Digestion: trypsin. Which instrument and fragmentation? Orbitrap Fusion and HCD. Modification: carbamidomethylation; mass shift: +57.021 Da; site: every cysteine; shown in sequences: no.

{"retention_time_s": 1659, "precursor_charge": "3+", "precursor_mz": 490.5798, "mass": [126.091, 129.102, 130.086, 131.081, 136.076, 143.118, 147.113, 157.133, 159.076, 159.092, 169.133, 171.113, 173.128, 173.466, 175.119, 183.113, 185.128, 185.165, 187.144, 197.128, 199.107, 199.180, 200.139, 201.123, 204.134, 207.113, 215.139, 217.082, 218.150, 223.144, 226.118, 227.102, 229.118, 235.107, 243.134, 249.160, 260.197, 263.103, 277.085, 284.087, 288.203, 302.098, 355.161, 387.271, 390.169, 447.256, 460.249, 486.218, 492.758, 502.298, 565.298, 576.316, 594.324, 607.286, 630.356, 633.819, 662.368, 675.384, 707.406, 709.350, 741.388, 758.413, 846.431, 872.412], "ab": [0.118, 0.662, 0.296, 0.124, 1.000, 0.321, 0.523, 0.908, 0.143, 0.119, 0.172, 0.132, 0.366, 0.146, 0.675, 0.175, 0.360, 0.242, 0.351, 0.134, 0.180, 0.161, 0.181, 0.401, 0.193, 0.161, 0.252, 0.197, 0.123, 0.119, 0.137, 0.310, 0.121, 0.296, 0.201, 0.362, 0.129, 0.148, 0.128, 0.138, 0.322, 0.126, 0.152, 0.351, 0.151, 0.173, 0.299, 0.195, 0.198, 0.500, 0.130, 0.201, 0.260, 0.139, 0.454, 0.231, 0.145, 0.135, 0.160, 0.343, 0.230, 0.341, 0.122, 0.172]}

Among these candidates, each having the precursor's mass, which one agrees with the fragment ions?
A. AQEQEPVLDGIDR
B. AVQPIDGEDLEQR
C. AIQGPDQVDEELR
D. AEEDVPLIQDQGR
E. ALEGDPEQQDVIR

The answer is E. Number of matched b and y ions: 2 for A, 2 for B, 3 for C, 1 for D and 9 for E.

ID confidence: 99%
Ions assigned:
| m/z | ion |
|---|---|
| 157.133 | a2 |
| 175.119 | y1 |
| 185.128 | b2 |
| 284.087 | internal EGD-H2O |
| 288.203 | y2 |
| 302.098 | internal EGD |
| 355.161 | internal PEQ |
| 387.271 | y3 |
| 486.218 | b5 |
| 492.758 | y8^2+ |
| 502.298 | y4 |
| 630.356 | y5 |
| 741.388 | y6-NH3 |
| 758.413 | y6 |